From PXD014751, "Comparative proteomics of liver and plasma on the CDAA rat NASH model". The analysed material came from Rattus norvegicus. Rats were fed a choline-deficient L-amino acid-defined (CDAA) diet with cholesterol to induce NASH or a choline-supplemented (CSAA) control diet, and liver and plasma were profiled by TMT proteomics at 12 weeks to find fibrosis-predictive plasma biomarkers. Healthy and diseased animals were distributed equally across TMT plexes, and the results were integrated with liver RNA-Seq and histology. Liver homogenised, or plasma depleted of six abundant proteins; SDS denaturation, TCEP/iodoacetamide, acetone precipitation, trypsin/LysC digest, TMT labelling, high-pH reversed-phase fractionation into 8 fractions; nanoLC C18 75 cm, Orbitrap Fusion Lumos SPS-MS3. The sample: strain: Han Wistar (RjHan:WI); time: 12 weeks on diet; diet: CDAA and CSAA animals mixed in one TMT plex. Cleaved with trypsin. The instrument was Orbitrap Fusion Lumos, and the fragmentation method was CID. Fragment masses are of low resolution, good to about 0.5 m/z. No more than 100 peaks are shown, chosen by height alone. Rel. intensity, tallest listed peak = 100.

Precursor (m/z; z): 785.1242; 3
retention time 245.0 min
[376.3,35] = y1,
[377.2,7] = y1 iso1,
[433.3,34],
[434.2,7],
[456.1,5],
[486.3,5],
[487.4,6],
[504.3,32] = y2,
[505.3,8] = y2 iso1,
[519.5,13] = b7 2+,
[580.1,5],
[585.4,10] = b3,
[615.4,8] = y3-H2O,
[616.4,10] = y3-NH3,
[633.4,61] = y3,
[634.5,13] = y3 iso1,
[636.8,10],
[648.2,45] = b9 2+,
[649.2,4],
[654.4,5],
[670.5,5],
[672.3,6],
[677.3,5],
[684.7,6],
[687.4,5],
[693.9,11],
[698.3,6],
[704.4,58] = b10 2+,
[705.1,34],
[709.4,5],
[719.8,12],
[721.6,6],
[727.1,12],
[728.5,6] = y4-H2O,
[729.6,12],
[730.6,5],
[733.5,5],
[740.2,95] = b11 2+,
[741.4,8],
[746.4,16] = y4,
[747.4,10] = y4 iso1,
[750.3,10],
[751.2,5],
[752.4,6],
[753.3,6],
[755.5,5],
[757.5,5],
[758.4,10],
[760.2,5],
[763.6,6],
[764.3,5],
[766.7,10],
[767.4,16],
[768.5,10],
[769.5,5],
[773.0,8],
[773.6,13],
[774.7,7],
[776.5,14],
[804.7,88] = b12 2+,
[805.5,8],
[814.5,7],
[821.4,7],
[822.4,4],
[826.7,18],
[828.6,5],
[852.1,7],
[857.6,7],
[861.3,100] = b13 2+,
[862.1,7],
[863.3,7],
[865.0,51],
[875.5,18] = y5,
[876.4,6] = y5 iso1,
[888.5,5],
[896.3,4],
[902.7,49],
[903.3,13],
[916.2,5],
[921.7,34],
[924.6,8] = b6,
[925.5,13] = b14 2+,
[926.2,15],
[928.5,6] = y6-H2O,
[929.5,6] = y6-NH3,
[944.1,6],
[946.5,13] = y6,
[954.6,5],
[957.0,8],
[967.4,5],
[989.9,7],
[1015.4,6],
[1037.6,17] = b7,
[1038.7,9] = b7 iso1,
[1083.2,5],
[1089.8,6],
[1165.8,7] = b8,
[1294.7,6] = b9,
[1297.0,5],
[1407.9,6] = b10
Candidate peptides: {"(tmt)-LLEPELLQEIAEIEQK(tmt)": "99%"}
Modified residues: a TMT 6/10/11-plex tag on the N-terminus and a TMT 6/10/11-plex tag on K16
Calculated mass: 2352.3558 Da
Precursor mass error: -2.1 ppm
From protein: E3 ubiquitin-protein ligase (Dtx3l, D3Z8X6)
Species: Rattus norvegicus
Precursor neutral mass: 2352.351 Da